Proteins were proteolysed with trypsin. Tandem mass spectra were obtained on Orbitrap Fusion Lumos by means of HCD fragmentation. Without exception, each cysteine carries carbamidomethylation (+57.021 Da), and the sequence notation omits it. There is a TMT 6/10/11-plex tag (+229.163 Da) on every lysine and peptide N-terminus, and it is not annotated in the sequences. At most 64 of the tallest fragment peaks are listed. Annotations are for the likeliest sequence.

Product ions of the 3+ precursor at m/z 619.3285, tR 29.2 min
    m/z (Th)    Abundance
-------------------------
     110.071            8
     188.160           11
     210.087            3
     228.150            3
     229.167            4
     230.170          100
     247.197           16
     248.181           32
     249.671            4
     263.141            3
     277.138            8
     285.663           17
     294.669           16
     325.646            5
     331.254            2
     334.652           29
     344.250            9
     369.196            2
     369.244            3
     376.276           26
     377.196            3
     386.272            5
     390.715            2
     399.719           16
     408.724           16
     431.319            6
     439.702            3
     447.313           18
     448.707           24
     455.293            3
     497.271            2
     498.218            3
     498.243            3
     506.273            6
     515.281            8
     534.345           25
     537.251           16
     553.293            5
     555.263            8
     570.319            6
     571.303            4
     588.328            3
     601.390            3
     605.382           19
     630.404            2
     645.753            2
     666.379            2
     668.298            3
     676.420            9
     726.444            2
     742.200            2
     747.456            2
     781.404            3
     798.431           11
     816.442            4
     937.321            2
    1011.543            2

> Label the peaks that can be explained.
376.276 = y1 +K, 447.313 = y2 +A, 534.345 = y3 +S, 605.382 = y4 +A, 676.420 = y5 +A, 747.456 = y6 +A, 386.272 = b1 +R, 277.138 = b2^2+ +S(ph), 668.298 = b3 +D, 334.652 = b3^2+, 448.707 = b5^2+ +ID, 498.243 = b6^2+ +V, 555.263 = b7^2+ +N, 455.293 = b2-H3PO4, 228.150 = b2-H3PO4^2+, 570.319 = b3-H3PO4, 285.663 = b3-H3PO4^2+, 325.646 = b3-H2O^2+, 798.431 = b5-H3PO4, 399.719 = b5-H3PO4^2+, 439.702 = b5-H2O^2+, 1011.543 = b7-H3PO4, 506.273 = b7-H3PO4^2+, 230.170 = tag ion

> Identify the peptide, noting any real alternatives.
RS(ph)DIDVNAAASAK, 0.99